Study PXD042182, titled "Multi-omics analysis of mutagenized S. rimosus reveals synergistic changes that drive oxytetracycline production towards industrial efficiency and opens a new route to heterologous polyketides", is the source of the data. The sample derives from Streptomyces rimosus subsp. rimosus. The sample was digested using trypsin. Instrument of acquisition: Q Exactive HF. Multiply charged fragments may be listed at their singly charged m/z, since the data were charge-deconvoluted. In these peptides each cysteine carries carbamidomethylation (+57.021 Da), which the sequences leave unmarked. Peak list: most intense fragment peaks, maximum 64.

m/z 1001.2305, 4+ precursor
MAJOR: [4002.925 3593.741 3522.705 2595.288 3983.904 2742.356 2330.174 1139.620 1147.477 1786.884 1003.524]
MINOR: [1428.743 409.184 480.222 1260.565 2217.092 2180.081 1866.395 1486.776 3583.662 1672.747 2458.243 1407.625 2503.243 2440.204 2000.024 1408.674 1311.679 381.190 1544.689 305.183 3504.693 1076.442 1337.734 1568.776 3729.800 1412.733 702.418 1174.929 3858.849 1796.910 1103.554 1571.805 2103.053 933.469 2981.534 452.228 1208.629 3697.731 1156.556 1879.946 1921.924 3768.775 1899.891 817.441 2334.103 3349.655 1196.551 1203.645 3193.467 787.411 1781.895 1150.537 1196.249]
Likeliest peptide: AAEHAGDDATHAIFHQLNSSFITPFDREDIYNLASK (90%)
Monoisotopic mass: 4000.8980 Da | Precursor error: -1.3 ppm | Share of listed intensity explained: 47% | Source protein: Pit accessory protein (SRIMR7_16815, A0ABY3Z185) | Measured neutral mass: 4000.893 Da | Order not shown by the fragments: A1-H4, G6-H11, S19-F21, T23-D26, R27-L33, S35-K36
Peak labels:
305.183 y3
1208.629 y10
1781.895 y15
2103.053 y18
2217.092 y19
2330.174 y20
2458.243 y21
2595.288 y22
2742.356 y23
3522.705 y31
3593.741 y32
409.184 b4
480.222 b5
1076.442 b11
1147.477 b12
1260.565 b13
1407.625 b14
1544.689 b15
1672.747 b16
1899.891 b18
2334.103 b22
3697.731 b33
3768.775 b34
2440.204 y21-H2O
3504.693 y31-H2O
1921.924 y34-NH3++
381.190 a4
452.228 a5